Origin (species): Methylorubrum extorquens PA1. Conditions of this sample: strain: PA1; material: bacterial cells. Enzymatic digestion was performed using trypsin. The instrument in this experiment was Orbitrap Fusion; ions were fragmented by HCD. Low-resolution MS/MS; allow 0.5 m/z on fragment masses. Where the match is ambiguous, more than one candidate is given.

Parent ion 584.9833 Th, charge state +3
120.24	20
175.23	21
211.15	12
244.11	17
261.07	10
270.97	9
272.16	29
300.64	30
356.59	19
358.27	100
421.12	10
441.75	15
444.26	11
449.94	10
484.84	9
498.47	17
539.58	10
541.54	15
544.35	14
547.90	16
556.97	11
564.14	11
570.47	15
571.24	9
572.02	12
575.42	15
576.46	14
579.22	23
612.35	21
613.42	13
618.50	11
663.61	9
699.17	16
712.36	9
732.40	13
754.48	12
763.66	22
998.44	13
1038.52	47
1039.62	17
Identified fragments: 175.23 -> y1+ | 444.26 -> y4+ | 358.27 -> y6++ | 663.61 -> y12++ | 699.17 -> y13++ | 763.66 -> y14++ | 541.54 -> b5+ | 612.35 -> b6+ | 1038.52 -> b10+ | 211.15 -> b2-NH3+ | 754.48 -> b14++ or y14-H2O++ | 579.22 -> precursor-H2O+++ | 1039.62 -> b10+ isotope
Leading candidate: AREALAPLTDDRPTAR [firm]
Modified residues: none; Theoretical neutral mass: 1751.9278 Da; Mass error: +0.1 ppm; Cleavages seen: 8 of 15; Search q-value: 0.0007; Neutral mass: 1751.928 Da; Residues the ladder does not order: A1-R2, P7-D10, D11-R12, P13-A15